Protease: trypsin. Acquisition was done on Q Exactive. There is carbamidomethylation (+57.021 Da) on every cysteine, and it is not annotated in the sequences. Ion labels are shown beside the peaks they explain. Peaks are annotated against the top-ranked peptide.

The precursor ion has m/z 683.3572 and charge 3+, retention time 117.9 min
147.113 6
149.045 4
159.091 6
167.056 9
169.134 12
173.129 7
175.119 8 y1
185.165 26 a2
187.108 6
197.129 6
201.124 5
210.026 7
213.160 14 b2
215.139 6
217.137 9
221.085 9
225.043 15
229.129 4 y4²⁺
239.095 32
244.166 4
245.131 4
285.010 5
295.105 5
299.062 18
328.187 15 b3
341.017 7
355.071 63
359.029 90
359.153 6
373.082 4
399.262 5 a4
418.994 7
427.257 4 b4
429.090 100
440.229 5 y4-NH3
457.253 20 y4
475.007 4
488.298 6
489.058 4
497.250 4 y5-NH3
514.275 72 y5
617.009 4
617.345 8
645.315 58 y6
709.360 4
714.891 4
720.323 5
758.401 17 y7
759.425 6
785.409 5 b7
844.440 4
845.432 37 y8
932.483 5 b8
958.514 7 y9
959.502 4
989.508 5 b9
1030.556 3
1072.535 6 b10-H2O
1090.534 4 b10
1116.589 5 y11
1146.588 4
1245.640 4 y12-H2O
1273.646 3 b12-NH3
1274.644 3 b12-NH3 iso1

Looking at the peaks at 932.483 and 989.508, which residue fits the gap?
The gap amounts to 57.025; the matching residue is glycine (G) at residue mass 57.021.

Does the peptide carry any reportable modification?
None.

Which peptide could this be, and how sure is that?
LVDVTEQFGTLSLMGPNAR
Match probability: 99%

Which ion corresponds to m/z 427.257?
The ion b4 gives the peak at m/z 427.257; it corresponds to the first 4 residues (LVDV), charge 1+.